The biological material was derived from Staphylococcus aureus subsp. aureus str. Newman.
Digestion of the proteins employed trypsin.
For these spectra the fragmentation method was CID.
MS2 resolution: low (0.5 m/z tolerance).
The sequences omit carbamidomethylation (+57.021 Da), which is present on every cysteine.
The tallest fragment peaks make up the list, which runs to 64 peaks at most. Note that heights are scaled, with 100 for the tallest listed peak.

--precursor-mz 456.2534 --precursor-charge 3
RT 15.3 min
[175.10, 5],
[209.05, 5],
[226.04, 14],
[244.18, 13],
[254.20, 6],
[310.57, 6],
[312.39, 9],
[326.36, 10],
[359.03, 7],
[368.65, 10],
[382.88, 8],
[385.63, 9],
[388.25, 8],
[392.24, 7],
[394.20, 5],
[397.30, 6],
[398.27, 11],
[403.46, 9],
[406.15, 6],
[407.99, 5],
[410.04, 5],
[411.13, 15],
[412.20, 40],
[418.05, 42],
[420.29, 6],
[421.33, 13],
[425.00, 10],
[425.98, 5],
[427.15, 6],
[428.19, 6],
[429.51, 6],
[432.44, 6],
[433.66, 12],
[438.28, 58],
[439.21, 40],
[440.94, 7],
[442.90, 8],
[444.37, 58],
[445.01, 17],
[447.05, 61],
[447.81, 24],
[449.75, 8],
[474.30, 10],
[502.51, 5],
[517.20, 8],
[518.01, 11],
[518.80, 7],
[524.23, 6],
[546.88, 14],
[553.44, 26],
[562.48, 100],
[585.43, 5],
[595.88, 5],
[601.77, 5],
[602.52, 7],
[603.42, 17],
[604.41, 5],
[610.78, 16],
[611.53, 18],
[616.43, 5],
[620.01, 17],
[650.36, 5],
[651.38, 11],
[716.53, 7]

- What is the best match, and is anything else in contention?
  DKAQAHIEAGAKK
Certainty: high

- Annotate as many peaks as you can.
  244.18 (b_2); 326.36 (b_6++); 382.88 (b_7++); 403.46 (y_4); 418.05 (y_12+++); 438.28 (b_8-H2O++); 447.05 (b_8++); 474.30 (y_5); 546.88 (b_11++); 562.48 (y_11++); 603.42 (y_6); 604.41 (y_6 isotope); 610.78 (b_12++); 651.38 (b_6); 716.53 (y_7)

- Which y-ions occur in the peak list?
  y4, y5, y6, y7, y11 and y12.

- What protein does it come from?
  Glyceraldehyde-3-phosphate dehydrogenase (gapA, P0A038), residues 104 to 116 (not unique: other genes encoding it, 10).

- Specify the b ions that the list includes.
  b2, b6, b7, b8, b11 and b12.

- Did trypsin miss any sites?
  Yes; the enzyme missed 2, after K2 and K12.